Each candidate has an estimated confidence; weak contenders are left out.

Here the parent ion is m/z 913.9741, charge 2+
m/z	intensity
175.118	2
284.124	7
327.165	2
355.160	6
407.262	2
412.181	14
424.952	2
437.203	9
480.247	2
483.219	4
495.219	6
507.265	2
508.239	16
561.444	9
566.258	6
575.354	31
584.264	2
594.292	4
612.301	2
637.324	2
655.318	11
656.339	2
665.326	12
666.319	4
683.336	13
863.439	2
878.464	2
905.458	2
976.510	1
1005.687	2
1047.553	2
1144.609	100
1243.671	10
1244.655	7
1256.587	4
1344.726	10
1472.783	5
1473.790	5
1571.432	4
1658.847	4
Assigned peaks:
- y1+ +R, 175.118
- y4+ +NAF, 507.265
- y7+ +N(deam)LQ, 863.439
- y8+ +L, 976.510
- y9+ +A, 1047.553
- y10+ +P, 1144.609
- y11+ +V, 1243.671
- y12+ +T, 1344.726
- y13+ +Q, 1472.783
- y15+ +GE, 1658.847
- y16++ +P, 878.464
- b4+, 355.160
- b5+ +Q, 483.219
- b6+ +T, 584.264
- b7+ +V, 683.336
- y8-NH3++, 480.247
- b6-H2O+, 566.258
- b7-H2O+, 665.326
- b7-NH3+, 666.319
- a4+, 327.165
- precursor-NH3++, 905.458
- int(PGE), 284.124
- int(PGEQ), 412.181
- int(PGEQTV), 612.301
- y13+ M+1, 1473.790
Top candidate: APGEQTVPALN(deam)LQNAFR (confidence 55%); alternatively APGEQTVPALNLQ(deam)NAFR (confidence 40%)
Same sequence; the site is what is uncertain.
Protein: FACT complex subunit SPT16 (SUPT16H, Q9Y5B9)
Protein positions: 607-623
Observed mass: 1825.934 Da

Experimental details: Sampled organism(s): Homo sapiens. Digestion of the proteins employed trypsin. The peptide ions were fragmented by HCD.